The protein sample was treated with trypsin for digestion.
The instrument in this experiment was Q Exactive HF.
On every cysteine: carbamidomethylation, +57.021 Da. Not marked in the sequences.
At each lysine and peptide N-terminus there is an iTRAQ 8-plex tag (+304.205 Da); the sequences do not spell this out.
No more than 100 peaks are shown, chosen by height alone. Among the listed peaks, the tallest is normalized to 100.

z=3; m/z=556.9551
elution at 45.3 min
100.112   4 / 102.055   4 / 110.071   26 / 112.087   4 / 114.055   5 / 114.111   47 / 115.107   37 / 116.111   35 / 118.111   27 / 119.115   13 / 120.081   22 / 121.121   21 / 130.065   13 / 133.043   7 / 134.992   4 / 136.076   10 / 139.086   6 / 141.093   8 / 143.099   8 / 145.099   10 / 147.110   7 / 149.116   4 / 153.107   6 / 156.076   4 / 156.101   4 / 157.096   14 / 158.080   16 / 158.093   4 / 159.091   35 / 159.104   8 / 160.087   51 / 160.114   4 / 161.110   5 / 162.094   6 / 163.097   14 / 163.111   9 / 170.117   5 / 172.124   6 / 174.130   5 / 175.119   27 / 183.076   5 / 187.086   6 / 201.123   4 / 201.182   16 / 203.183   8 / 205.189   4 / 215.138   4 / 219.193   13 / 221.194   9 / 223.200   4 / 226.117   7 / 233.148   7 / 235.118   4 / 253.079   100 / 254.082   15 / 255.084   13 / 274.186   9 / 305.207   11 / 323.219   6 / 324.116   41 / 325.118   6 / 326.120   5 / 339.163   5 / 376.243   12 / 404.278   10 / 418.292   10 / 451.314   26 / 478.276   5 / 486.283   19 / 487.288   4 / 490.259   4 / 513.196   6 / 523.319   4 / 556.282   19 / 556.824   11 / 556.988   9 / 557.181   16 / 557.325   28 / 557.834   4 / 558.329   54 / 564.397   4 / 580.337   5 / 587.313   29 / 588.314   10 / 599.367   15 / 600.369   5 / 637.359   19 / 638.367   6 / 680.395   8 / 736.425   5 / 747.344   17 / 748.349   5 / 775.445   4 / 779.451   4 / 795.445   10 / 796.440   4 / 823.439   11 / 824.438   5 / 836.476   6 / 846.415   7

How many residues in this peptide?
The peptide has 12 residues.

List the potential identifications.
AFGGWVCPSEVR, very strong, 99%

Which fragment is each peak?
175.119 y1 | 274.186 y2 | 490.259 y4 | 587.313 y5 | 747.344 y6 | 846.415 y7 | 376.243 b1 | 523.319 b2 | 580.337 b3 | 637.359 b4 | 823.439 b5 | 158.093 y1-NH3 | 795.445 a5 | 102.055 imm. E | 112.087 imm. R-NH3 | 133.043 imm. C(cam) | 159.091 imm. W | 114.111 reporter ion | 115.107 reporter ion | 116.111 reporter ion | 118.111 reporter ion | 119.115 reporter ion | 121.121 reporter ion | 588.314 y5 isotope | 638.367 b4 isotope | 748.349 y6 isotope | 824.438 b5 isotope